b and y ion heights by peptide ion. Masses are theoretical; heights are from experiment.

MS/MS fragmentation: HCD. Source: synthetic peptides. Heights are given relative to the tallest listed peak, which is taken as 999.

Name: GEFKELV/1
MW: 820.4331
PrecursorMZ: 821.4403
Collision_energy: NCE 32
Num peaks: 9
118.086 20 y1
187.071 180 b2
231.170 10 y2
334.140 190 b3
462.235 160 b4
488.308 240 y4
591.277 999 b5
635.376 100 y5
704.361 440 b6

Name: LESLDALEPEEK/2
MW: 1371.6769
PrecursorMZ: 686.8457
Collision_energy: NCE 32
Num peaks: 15
147.113 30 y1
243.134 529 b2
276.155 130 y2
330.166 210 b3
405.198 20 y3
502.251 999 y4
558.277 20 b5
629.314 40 b6
631.293 150 y5
744.377 140 y6
815.415 190 y7
930.441 320 y8
1043.526 80 y9
1130.558 340 y10
1259.600 40 y11

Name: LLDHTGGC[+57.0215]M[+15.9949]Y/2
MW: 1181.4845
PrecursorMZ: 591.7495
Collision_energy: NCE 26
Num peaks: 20
182.081 529 y1
227.175 270 b2
329.117 629 y2
342.202 60 b3
427.695 539 b8^2
479.261 140 b4
489.147 140 y3
501.213 579 b9^2
535.208 50 y9^2
546.169 40 y4
580.309 190 b5
603.190 70 y5
637.330 120 b6
694.352 260 b7
704.238 90 y6
841.297 60 y7
854.383 999 b8
956.324 509 y8
1001.418 649 b9
1069.408 170 y9

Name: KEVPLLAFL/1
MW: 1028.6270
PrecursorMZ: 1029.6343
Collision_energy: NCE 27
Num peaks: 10
357.213 90 b3
454.266 20 b4
463.292 30 y4
567.350 200 b5
673.428 999 y6
680.434 729 b6
751.471 969 b7
772.497 150 y7
898.540 799 b8
901.539 20 y8

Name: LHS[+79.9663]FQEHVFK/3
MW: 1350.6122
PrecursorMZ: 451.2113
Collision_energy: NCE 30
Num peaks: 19
147.113 698 y1
197.128 302 y3^2
251.150 999 b2
265.658 189 y4^2
294.181 679 y2
393.250 377 y3
394.208 57 y6^2
418.149 94 b3
467.743 151 y7^2
480.192 547 b7^2
529.726 151 b8^2
530.309 340 y4
551.242 57 y8^2
619.771 207 y9^2
659.351 283 y5
693.276 75 b5
787.410 189 y6
822.318 113 b6
934.478 75 y7

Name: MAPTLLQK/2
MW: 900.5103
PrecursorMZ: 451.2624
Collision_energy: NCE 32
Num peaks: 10
147.113 150 y1
203.085 220 b2
275.171 160 y2
350.224 999 y6^2
385.742 20 y7^2
388.255 180 y3
501.340 250 y4
602.387 390 y5
699.440 629 y6
770.477 120 y7

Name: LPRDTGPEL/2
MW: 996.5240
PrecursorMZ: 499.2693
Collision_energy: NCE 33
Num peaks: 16
132.102 250 y1
211.144 10 b2
320.674 40 b6^2
358.197 70 y3
367.245 10 b3
369.201 70 b7^2
415.219 20 y4
433.722 110 b8^2
442.727 30 y8^2
482.272 40 b4
583.320 60 b5
640.341 999 b6
737.394 20 b7
787.394 50 y7
866.437 569 b8
884.447 280 y8

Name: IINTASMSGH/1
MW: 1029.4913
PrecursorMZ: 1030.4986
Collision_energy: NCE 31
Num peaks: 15
156.077 559 y1
213.098 410 y2
227.175 120 b2
300.130 829 y3
341.218 170 b3
431.171 589 y4
442.266 190 b4
513.303 110 b5
518.203 999 y5
589.240 310 y6
600.335 180 b6
690.288 310 y7
804.331 490 y8
875.429 50 b9
917.415 110 y9